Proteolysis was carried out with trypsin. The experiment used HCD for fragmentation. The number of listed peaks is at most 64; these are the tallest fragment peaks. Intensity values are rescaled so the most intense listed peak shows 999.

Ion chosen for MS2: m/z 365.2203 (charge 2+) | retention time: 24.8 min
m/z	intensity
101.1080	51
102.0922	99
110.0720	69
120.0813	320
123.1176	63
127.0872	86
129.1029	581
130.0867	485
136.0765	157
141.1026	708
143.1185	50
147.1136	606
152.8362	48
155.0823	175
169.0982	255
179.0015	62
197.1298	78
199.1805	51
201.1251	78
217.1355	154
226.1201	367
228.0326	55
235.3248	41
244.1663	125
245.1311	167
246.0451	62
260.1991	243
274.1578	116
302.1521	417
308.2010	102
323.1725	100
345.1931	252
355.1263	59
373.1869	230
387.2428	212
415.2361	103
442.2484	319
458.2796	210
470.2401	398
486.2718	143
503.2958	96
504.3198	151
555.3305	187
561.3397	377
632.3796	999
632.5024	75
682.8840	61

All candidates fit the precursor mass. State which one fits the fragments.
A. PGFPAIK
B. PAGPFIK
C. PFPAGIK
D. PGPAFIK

Pick B, PAGPFIK. Compare the matched b and y ions: 6 for A, 9 for B, 5 for C and 6 for D.

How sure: confident
Assigned peaks: 101.1080: imm(K), 120.0813: imm(F), 127.0872: internal GP-CO, 129.1029: y1-H2O, 130.0867: y1-NH3, 141.1026: a2, 147.1136: y1, 155.0823: internal GP, 169.0982: b2, 217.1355: internal PF-CO, 226.1201: b3, 245.1311: internal PF, 260.1991: y2, 302.1521: internal GPF, 323.1725: b4, 373.1869: internal AGPF, 415.2361: internal GPFI, 442.2484: a5, 470.2401: b5, 504.3198: y4, 561.3397: y5, 632.3796: y6